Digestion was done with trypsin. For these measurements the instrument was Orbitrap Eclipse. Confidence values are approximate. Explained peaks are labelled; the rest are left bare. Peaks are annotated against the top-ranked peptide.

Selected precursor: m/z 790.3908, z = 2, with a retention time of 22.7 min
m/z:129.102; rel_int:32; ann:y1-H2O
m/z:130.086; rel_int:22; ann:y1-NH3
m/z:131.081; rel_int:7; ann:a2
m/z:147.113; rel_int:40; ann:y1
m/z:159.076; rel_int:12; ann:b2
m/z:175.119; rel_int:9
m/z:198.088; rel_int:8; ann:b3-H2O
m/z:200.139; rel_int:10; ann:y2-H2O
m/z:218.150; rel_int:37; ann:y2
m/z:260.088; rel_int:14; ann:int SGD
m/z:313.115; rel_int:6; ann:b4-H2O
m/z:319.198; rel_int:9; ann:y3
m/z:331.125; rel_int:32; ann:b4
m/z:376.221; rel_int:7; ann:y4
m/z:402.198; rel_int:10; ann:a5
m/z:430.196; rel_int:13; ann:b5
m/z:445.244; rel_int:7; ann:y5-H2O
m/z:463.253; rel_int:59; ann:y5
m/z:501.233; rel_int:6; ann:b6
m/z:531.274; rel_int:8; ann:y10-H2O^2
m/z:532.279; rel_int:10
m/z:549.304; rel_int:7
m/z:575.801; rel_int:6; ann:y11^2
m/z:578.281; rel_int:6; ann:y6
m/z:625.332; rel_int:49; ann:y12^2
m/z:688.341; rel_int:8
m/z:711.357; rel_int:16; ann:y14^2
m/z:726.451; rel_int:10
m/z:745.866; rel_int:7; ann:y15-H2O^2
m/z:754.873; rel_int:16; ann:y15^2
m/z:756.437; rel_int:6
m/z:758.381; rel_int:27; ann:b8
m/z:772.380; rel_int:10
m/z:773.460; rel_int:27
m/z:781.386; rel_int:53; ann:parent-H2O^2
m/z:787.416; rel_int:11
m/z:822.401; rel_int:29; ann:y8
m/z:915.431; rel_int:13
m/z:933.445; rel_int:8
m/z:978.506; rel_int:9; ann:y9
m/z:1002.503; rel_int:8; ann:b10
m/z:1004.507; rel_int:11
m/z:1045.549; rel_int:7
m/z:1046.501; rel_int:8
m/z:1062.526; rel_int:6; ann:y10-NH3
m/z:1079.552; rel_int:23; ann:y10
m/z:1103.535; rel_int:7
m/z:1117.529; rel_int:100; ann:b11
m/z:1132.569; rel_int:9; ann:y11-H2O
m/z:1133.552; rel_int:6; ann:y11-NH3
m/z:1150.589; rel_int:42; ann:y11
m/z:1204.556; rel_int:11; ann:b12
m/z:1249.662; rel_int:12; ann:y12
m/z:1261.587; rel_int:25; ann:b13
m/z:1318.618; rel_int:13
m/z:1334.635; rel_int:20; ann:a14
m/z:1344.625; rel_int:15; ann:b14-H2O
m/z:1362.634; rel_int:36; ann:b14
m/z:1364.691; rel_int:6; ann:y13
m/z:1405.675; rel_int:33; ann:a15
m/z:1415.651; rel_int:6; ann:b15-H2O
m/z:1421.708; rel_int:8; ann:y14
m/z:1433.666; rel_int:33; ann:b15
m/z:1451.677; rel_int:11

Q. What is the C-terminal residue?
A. Lysine (K)

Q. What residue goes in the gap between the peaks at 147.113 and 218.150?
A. The step is 71.037; alanine (A) has residue mass 71.037 and matches it.

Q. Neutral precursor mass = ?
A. 1578.767 Da, i.e. (m/z − 1.00728) × 2.

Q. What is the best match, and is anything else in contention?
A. ASGDVATRPFDSGTAK (99%)

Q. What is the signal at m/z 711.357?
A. That peak, m/z 711.357, is y14^2: the last 14 residues (GDVATRPFDSGTAK), charge 2+.

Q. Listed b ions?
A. b2, b4, b5, b6, b8, b10, b11, b12, b13, b14 and b15.